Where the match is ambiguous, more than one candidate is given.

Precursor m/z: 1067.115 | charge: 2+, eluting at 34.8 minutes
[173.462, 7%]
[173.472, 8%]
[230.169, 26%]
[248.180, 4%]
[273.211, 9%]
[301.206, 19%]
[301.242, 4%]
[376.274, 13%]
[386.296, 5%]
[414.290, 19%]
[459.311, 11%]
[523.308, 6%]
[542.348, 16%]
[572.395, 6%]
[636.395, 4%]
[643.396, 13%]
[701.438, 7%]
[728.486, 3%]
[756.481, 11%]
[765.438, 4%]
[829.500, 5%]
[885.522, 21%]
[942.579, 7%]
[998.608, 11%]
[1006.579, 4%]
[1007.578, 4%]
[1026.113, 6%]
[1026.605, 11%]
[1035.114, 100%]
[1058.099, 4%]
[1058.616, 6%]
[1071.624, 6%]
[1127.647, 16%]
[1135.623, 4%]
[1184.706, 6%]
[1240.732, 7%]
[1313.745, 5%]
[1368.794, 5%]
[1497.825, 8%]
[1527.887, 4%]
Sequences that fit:
1. (tmt)-AIQTLELELQEIM(ox)K(tmt) (prob. 99%)
Molecular formula: C89[13C]8H167N19[15N]2O29S
Backbone bonds with an ion: 13 of 13
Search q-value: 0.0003
Protein: glutamine--fructose-6-phosphate transaminase (isomerizing) (CTHT_0003740, G0RZP9)
Residues: 375-388
Measured neutral mass: 2132.215 Da
Stretches of unproven order: none
Annotated peaks:
intact tag: 230.169
a1: 273.211
b1: 301.206
y1: 376.274
a2: 386.296
b2: 414.290
y2-CH4SO: 459.311
y2: 523.308
b3: 542.348
y3-CH4SO: 572.395
y3: 636.395
b4: 643.396
y4-CH4SO: 701.438
a5: 728.486
b5: 756.481
y4: 765.438
y5-CH4SO: 829.500
b6: 885.522
y6-CH4SO: 942.579
b7: 998.608
y6: 1006.579
y6 iso1: 1007.578
parent-CH4SO 2+: 1035.114
parent-H2O 2+: 1058.099
y7-CH4SO: 1071.624
b8: 1127.647
y7: 1135.623
y8-CH4SO: 1184.706
b9: 1240.732
y9-CH4SO: 1313.745
b10: 1368.794
b11: 1497.825
y11-CH4SO: 1527.887

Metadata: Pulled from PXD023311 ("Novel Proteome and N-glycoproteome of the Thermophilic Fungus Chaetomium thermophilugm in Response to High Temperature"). The sample under study is from Thermochaetoides thermophila. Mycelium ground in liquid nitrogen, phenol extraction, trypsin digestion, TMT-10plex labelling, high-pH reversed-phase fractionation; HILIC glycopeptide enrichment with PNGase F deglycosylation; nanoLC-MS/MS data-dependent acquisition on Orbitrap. Conditions of this sample: strain: CGMCC 3.17990; material: mycelium; medium: CCM medium; time: 3 days growth; temperature: 30, 50 and 55 °C mixed in one TMT set; fraction: 18. Digestion of the proteins employed trypsin. How were the spectra acquired? On Q Exactive Plus, using HCD.